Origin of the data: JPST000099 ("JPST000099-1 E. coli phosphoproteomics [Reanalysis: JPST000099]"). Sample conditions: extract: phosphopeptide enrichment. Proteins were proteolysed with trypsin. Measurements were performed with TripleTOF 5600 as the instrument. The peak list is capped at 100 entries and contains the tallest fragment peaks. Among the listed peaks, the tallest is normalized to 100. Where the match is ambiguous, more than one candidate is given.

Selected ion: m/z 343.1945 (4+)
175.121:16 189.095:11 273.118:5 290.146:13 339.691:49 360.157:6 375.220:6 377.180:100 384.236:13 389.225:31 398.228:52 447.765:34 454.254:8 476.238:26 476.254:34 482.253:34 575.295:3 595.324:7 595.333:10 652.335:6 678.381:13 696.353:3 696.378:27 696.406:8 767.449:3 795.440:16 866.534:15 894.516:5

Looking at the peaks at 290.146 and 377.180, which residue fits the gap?
The gap amounts to 87.034; the matching residue is serine (S) at residue mass 87.032.

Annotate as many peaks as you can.
175.121  y1
290.146  y2
377.180  y3
189.095  y3^2+
476.254  y4
482.253  b4
595.333  b5
696.378  b6
795.440  b7
398.228  b7^2+
894.516  b8
447.765  b8^2+
273.118  y2-NH3
360.157  y3-NH3
678.381  b6-H2O
339.691  b6-H2O^2+
389.225  b7-H2O^2+
454.254  a4

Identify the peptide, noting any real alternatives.
RTSHITVVVSDR (99%)

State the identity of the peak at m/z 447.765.
It is b8^2+ at m/z 447.765: the first 8 residues (RTSHITVV), charge 2+.

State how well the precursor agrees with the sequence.
That is an error of +1.1 ppm, since the calculated m/z is 343.1941.